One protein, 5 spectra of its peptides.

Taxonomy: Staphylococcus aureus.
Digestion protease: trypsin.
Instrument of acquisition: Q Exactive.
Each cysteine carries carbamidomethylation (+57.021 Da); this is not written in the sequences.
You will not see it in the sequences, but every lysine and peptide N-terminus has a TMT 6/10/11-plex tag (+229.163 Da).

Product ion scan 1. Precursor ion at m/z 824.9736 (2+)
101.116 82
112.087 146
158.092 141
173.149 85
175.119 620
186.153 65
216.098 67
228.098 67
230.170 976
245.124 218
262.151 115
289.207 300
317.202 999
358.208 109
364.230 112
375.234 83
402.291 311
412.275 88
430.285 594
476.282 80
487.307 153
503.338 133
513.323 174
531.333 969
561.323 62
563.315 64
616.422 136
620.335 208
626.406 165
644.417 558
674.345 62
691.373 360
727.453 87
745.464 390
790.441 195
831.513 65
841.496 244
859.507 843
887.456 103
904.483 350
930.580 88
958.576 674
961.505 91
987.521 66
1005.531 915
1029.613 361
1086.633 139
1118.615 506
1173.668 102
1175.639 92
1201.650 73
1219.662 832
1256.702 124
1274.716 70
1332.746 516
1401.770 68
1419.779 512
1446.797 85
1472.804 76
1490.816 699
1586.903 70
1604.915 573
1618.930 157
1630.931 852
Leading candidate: SLTITNVAGSTLSR
Reliability: high, 99%
Also possible: n/a
Peak annotations:
101.116 82 none
112.087 146 immonium R-NH3
158.092 141 y1-NH3
173.149 85 none
175.119 620 y1
186.153 65 none
216.098 67 internal TN
228.098 67 none
230.170 976 tag ion
245.124 218 y2-NH3
262.151 115 y2
289.207 300 a1
317.202 999 b1
358.208 109 y3-NH3
364.230 112 none
375.234 83 y3
402.291 311 a2
412.275 88 b2-H2O
430.285 594 b2
476.282 80 y4
487.307 153 none
503.338 133 a3
513.323 174 b3-H2O
531.333 969 b3
561.323 62 none
563.315 64 y5
616.422 136 a4
620.335 208 y6
626.406 165 b4-H2O
644.417 558 b4
674.345 62 y7-NH3
691.373 360 y7
727.453 87 b5-H2O
745.464 390 b5
790.441 195 y8
831.513 65 a6
841.496 244 b6-H2O
859.507 843 b6
887.456 103 y9-NH3
904.483 350 y9
930.580 88 a7
958.576 674 b7
961.505 91 none
987.521 66 y10-H2O
1005.531 915 y10
1029.613 361 b8
1086.633 139 b9
1118.615 506 y11
1173.668 102 b10
1175.639 92 none
1201.650 73 y12-H2O
1219.662 832 y12
1256.702 124 b11-H2O
1274.716 70 b11
1332.746 516 y13
1401.770 68 none
1419.779 512 none
1446.797 85 none
1472.804 76 none
1490.816 699 none
1586.903 70 none
1604.915 573 none
1618.930 157 none
1630.931 852 none

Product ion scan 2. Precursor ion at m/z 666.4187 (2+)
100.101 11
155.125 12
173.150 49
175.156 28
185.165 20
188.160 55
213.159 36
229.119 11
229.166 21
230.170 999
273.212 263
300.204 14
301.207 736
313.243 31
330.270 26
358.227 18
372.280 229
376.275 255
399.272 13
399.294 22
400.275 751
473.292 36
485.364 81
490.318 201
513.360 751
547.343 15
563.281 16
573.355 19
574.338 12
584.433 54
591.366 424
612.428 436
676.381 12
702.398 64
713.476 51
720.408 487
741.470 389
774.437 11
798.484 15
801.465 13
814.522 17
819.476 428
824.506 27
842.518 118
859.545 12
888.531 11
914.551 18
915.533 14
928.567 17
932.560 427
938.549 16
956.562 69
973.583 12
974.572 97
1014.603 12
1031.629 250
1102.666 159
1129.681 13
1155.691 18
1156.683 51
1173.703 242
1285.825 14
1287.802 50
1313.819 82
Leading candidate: AVLVETNK
Reliability: high, 99%
Also possible: n/a
Peak annotations:
100.101 11 none
155.125 12 none
173.150 49 none
175.156 28 none
185.165 20 internal VL-CO
188.160 55 none
213.159 36 internal VL
229.119 11 internal VE
229.166 21 none
230.170 999 tag ion
273.212 263 a1
300.204 14 none
301.207 736 b1
313.243 31 none
330.270 26 none
358.227 18 none
372.280 229 a2
376.275 255 y1
399.272 13 none
399.294 22 none
400.275 751 b2
473.292 36 y2-NH3
485.364 81 a3
490.318 201 y2
513.360 751 b3
547.343 15 none
563.281 16 none
573.355 19 y3-H2O
574.338 12 y3-NH3
584.433 54 a4
591.366 424 y3
612.428 436 b4
676.381 12 none
702.398 64 y4-H2O
713.476 51 a5
720.408 487 y4
741.470 389 b5
774.437 11 none
798.484 15 none
801.465 13 y5-H2O
814.522 17 a6
819.476 428 y5
824.506 27 b6-H2O
842.518 118 b6
859.545 12 none
888.531 11 none
914.551 18 y6-H2O
915.533 14 y6-NH3
928.567 17 a7
932.560 427 y6
938.549 16 b7-H2O
956.562 69 b7
973.583 12 none
974.572 97 none
1014.603 12 y7-NH3
1031.629 250 y7
1102.666 159 none
1129.681 13 none
1155.691 18 none
1156.683 51 none
1173.703 242 none
1285.825 14 none
1287.802 50 none
1313.819 82 none

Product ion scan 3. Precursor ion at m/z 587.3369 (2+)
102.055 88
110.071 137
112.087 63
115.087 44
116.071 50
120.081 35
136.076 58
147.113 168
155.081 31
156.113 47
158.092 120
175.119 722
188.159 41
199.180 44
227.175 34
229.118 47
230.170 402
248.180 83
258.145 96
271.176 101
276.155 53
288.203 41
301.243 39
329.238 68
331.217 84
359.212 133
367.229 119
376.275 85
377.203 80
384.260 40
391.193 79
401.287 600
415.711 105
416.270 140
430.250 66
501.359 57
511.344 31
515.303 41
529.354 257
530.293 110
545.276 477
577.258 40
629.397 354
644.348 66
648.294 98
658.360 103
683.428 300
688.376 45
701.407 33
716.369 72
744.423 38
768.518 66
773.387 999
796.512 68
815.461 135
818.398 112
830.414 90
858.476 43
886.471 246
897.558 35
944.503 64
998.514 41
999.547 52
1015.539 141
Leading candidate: EADIDLLR
Reliability: high, 99%
Also possible: n/a
Peak annotations:
102.055 88 immonium E
110.071 137 none
112.087 63 immonium R-NH3
115.087 44 none
116.071 50 none
120.081 35 none
136.076 58 none
147.113 168 none
155.081 31 none
156.113 47 none
158.092 120 y1-NH3
175.119 722 y1
188.159 41 none
199.180 44 internal LL-CO
227.175 34 internal LL
229.118 47 internal DI
230.170 402 tag ion
248.180 83 none
258.145 96 none
271.176 101 y2-NH3
276.155 53 none
288.203 41 y2
301.243 39 none
329.238 68 none
331.217 84 a1
359.212 133 b1
367.229 119 none
376.275 85 none
377.203 80 none
384.260 40 y3-NH3
391.193 79 none
401.287 600 y3
415.711 105 none
416.270 140 none
430.250 66 b2
501.359 57 none
511.344 31 none
515.303 41 none
529.354 257 none
530.293 110 none
545.276 477 b3
577.258 40 none
629.397 354 y5
644.348 66 none
648.294 98 none
658.360 103 b4
683.428 300 none
688.376 45 none
701.407 33 none
716.369 72 none
744.423 38 y6
768.518 66 none
773.387 999 b5
796.512 68 none
815.461 135 y7
818.398 112 none
830.414 90 none
858.476 43 a6
886.471 246 b6
897.558 35 none
944.503 64 none
998.514 41 none
999.547 52 b7
1015.539 141 none

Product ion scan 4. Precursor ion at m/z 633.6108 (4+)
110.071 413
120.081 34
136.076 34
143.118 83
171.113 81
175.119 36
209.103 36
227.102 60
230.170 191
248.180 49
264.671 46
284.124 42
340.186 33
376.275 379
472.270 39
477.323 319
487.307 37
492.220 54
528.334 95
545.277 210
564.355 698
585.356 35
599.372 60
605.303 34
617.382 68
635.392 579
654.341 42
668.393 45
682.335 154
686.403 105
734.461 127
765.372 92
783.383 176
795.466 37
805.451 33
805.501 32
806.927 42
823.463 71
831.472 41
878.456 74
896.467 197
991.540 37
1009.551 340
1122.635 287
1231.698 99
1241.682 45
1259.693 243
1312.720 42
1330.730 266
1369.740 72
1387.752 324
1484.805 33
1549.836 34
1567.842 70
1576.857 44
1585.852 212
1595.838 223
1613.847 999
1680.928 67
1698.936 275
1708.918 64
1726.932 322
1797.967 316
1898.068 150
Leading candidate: EADHTLLLHAGPEIAVASTK
Reliability: high, 99%
Also possible: n/a
Peak annotations:
110.071 413 immonium H
120.081 34 none
136.076 34 none
143.118 83 internal AV-CO
171.113 81 internal AV
175.119 36 none
209.103 36 internal HA
227.102 60 internal PE
230.170 191 tag ion
248.180 49 none
264.671 46 none
284.124 42 internal GPE
340.186 33 internal PEI
376.275 379 y1
472.270 39 none
477.323 319 y2
487.307 37 none
492.220 54 none
528.334 95 none
545.277 210 b3
564.355 698 y3
585.356 35 none
599.372 60 none
605.303 34 none
617.382 68 y4-H2O
635.392 579 y4
654.341 42 a4
668.393 45 none
682.335 154 b4
686.403 105 none
734.461 127 y5
765.372 92 b5-H2O
783.383 176 b5
795.466 37 none
805.451 33 none
805.501 32 y6
806.927 42 none
823.463 71 none
831.472 41 none
878.456 74 b6-H2O
896.467 197 b6
991.540 37 b7-H2O
1009.551 340 b7
1122.635 287 b8
1231.698 99 a9
1241.682 45 b9-H2O
1259.693 243 b9
1312.720 42 b10-H2O
1330.730 266 b10
1369.740 72 b11-H2O
1387.752 324 b11
1484.805 33 b12
1549.836 34 none
1567.842 70 none
1576.857 44 none
1585.852 212 a13
1595.838 223 b13-H2O
1613.847 999 b13
1680.928 67 none
1698.936 275 a14
1708.918 64 b14-H2O
1726.932 322 b14
1797.967 316 b15
1898.068 150 none

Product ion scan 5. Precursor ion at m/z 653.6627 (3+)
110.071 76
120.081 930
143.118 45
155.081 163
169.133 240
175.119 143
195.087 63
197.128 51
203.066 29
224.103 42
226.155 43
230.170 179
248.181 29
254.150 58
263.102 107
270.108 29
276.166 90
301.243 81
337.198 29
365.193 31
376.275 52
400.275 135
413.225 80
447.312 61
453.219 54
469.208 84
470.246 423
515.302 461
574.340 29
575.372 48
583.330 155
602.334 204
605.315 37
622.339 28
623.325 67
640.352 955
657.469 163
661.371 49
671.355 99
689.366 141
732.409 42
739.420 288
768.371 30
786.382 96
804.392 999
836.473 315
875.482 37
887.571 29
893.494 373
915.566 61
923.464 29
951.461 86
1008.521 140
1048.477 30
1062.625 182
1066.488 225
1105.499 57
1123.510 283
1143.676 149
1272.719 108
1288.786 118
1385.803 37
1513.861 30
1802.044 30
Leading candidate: VADSSDFDGPVGIGHTR
Reliability: high, 99%
Also possible: n/a
Peak annotations:
110.071 76 immonium H
120.081 930 immonium F
143.118 45 none
155.081 163 internal GP
169.133 240 internal PV-CO
175.119 143 y1
195.087 63 internal GH
197.128 51 internal PV
203.066 29 internal DS
224.103 42 none
226.155 43 none
230.170 179 tag ion
248.181 29 none
254.150 58 internal GPV
263.102 107 internal DF
270.108 29 internal DGP
276.166 90 y2
301.243 81 a1
337.198 29 none
365.193 31 internal GIGH
376.275 52 none
400.275 135 b2
413.225 80 y3
447.312 61 none
453.219 54 y4-NH3
469.208 84 none
470.246 423 y4
515.302 461 b3
574.340 29 a4
575.372 48 none
583.330 155 y5
602.334 204 b4
605.315 37 none
622.339 28 y6-H2O
623.325 67 y6-NH3
640.352 955 y6
657.469 163 none
661.371 49 a5
671.355 99 b5-H2O
689.366 141 b5
732.409 42 none
739.420 288 y7
768.371 30 none
786.382 96 b6-H2O
804.392 999 b6
836.473 315 y8
875.482 37 y9-H2O
887.571 29 none
893.494 373 y9
915.566 61 none
923.464 29 a7
951.461 86 b7
1008.521 140 y10
1048.477 30 b8-H2O
1062.625 182 none
1066.488 225 b8
1105.499 57 b9-H2O
1123.510 283 b9
1143.676 149 none
1272.719 108 none
1288.786 118 none
1385.803 37 none
1513.861 30 none
1802.044 30 none

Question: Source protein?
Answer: Glutamine--fructose-6-phosphate aminotransferase [isomerizing] (glmS, P64227).

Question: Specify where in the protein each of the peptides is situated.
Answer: VADSSDFDGPVGIGHTR (57-73), AVLVETNK (356-363), SLTITNVAGSTLSR (368-381), EADHTLLLHAGPEIAVASTK (382-401), EADIDLLR (424-431).

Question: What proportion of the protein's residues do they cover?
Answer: In residues: 67 of 601, or 11%.